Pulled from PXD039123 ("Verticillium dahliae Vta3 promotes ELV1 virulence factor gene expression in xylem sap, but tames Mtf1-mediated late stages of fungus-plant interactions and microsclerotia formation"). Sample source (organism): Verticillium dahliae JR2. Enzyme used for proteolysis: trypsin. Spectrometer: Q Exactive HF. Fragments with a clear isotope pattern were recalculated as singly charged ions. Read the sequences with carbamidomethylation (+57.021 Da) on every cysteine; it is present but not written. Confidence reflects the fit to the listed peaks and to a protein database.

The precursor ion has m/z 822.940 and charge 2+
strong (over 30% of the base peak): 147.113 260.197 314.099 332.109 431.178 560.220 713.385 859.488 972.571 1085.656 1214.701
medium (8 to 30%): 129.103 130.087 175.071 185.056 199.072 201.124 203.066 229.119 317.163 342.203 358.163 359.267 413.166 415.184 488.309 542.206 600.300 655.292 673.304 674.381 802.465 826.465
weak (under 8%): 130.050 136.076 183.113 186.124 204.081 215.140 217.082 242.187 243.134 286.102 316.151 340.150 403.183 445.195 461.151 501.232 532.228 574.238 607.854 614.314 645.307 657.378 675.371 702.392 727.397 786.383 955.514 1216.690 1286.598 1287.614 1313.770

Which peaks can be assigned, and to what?
y1 +K 147.11; y2 +I 260.20; y3 +V 359.27; y4 +E 488.31; y7 +KGE 802.47; y8 +G 859.49; y9 +I 972.57; y10 +I 1085.66; y11 +E 1214.70; y11^2 607.85; y12 +V 1313.77; b2 +DS 203.07; b3 +E 332.11; b4 +V 431.18; b5 +E 560.22; b6 +I 673.30; b7 +I 786.38; y1-H2O 129.10; y1-NH3 130.09; y2-H2O 242.19; b2-H2O 185.06; b3-H2O 314.10; b4-H2O 413.17; b5-H2O 542.21; b6-H2O 655.29; a2 175.07; a4 403.18; a5 532.23; a6 645.31; int(GK) 186.12; int(SE-H2O) 199.07; int(EV-CO) 201.12; int(EI-CO) 215.14; int(SE) 217.08; int(EV) 229.12; int(EI) 243.13; int(SEV) 316.15; int(EVE-H2O) 340.15; int(VEI) 342.20; int(EVE) 358.16; int(GEEV) 415.18; int(SEVE) 445.20

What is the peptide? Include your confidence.
DSEVEIIGKGEEVIK 99%

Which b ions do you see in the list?
b2, b3, b4, b5, b6 and b7.

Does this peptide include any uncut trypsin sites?
Count: 1. Location: after K9.

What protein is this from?
Elongation factor Tu (BJF96_g1463, A0A2J8D5X0), residues 282 to 296.

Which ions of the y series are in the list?
y1, y2, y3, y4, y7, y8, y9, y10, y11 and y12.